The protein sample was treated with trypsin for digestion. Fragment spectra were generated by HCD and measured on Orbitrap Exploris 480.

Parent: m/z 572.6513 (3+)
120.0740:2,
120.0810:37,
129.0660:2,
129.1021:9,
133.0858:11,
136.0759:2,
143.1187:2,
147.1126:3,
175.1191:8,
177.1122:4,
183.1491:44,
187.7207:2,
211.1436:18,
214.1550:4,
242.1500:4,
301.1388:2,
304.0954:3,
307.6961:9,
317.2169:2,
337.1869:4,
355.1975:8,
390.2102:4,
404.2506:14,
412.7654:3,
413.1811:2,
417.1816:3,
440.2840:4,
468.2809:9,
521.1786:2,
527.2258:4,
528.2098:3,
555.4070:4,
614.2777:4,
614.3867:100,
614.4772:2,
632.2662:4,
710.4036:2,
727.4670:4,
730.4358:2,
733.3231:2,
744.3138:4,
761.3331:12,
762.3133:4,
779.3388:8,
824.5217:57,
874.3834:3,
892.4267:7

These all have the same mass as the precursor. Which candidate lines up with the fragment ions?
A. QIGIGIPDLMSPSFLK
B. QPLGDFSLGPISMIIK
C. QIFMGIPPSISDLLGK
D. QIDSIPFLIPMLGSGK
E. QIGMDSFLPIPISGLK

Option E. Matched ions (b and y): 2 for A, 1 for B, 3 for C, 2 for D and 12 for E.

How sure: 0.99
Peak identities: 614.3867 y6+ | 824.5217 y8+ | 183.1491 int(LP-CO) | 120.0810 imm(F) | 211.1436 int(LP) | 404.2506 y4+ | 761.3331 b7-H2O+ | 307.6961 y6++ | 468.2809 int(PISGL) | 129.1021 y1-H2O+ | 779.3388 b7+ | 355.1975 int(PISG) | 892.4267 b8+ | 242.1500 b2+ | 727.4670 y7+ | 527.2258 b5-H2O+ | 632.2662 b6+ | 214.1550 a2+ | 762.3133 b7-NH3+ | 304.0954 int(GMD) | 412.7654 y8++ | 147.1126 y1+ | 528.2098 b5-NH3+ | 417.1816 int(IGMD) | 413.1811 b4-NH3+ | 317.2169 y3+